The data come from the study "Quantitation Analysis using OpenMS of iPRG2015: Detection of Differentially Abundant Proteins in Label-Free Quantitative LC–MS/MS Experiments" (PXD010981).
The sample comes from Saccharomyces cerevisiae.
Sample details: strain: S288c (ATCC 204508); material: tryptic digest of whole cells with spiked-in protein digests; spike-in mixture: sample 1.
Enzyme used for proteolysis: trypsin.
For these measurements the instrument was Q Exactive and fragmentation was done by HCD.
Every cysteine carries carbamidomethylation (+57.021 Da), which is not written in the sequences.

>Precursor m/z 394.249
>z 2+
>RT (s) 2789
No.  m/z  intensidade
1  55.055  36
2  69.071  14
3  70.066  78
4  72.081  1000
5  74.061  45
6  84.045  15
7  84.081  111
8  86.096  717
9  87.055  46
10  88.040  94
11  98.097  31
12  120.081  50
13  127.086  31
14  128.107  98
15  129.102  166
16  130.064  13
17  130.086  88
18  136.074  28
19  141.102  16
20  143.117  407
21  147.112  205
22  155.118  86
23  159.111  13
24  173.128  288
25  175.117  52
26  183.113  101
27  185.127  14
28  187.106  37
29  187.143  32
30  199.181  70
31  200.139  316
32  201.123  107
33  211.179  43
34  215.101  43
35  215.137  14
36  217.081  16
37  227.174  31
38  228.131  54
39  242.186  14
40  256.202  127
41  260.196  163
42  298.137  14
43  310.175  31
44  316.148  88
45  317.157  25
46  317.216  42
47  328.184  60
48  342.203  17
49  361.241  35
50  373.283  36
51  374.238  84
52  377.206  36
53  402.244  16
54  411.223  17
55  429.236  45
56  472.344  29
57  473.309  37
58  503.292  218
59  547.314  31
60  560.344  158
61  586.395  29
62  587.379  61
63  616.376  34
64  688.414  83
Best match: VTDVILK, confident
Elemental formula: C36H66N8O11
Matched intensity: 60%
Bonds covered: 6 of 6
Protein: 5-oxoprolinase (OXP1, P28273)
Location: 1095-1101
Measured neutral mass: 786.483 Da
Residues the ladder does not order: none
What each peak is: 147.112 = y(1)+ | 260.196 = y(2)+ | 373.283 = y(3)+ | 472.344 = y(4)+ | 587.379 = y(5)+ | 688.414 = y(6)+ | 201.123 = b(2)+ | 316.148 = b(3)+ | 129.102 = y(1)-H2O+ | 130.086 = y(1)-NH3+ | 242.186 = y(2)-H2O+ | 183.113 = b(2)-H2O+ | 298.137 = b(3)-H2O+ | 173.128 = a(2)+ | 187.106 = DV-CO internal | 199.181 = IL-CO internal | 215.101 = DV internal | 217.081 = TD internal | 227.174 = IL internal | 328.184 = DVI internal | 429.236 = TDVI internal | 72.081 = immonium V | 74.061 = immonium T | 84.081 = immonium K-NH3 | 86.096 = immonium L/I | 88.040 = immonium D